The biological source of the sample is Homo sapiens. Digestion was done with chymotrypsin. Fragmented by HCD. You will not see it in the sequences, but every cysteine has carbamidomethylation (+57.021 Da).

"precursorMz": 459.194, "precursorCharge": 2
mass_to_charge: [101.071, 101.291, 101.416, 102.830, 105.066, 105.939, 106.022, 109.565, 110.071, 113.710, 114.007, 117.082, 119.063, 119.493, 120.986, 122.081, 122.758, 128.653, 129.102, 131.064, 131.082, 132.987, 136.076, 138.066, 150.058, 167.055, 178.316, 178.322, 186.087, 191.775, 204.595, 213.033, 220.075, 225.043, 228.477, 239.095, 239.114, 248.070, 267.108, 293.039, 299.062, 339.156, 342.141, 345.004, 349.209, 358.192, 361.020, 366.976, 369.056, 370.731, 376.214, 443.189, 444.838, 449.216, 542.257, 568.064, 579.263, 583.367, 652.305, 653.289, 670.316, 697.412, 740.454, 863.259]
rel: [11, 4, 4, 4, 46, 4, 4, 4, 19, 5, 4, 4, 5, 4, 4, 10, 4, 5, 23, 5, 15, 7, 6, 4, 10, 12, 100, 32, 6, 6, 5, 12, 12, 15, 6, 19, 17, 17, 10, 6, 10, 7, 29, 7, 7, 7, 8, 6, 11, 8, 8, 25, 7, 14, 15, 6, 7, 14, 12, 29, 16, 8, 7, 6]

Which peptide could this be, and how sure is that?
1. SCQVTHEG, 99%

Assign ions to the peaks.
101.071 -> Imm-Q | 110.071 -> Imm-H | 220.075 -> a2 | 248.070 -> b2 | 342.141 -> y3 | 443.189 -> y4 | 542.257 -> y5 | 652.305 -> y6-H2O | 653.289 -> y6-NH3 | 670.316 -> y6

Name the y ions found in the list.
y3, y4, y5 and y6.

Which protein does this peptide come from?
Immunoglobulin lambda-1 light chain (P0DOX8), residues 196 to 203; it is shared, with other genes numbering 5.

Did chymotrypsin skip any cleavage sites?
Missed cleavages: none.

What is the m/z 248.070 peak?
m/z 248.070 is b2: the first 2 residues (SC), charge 1+.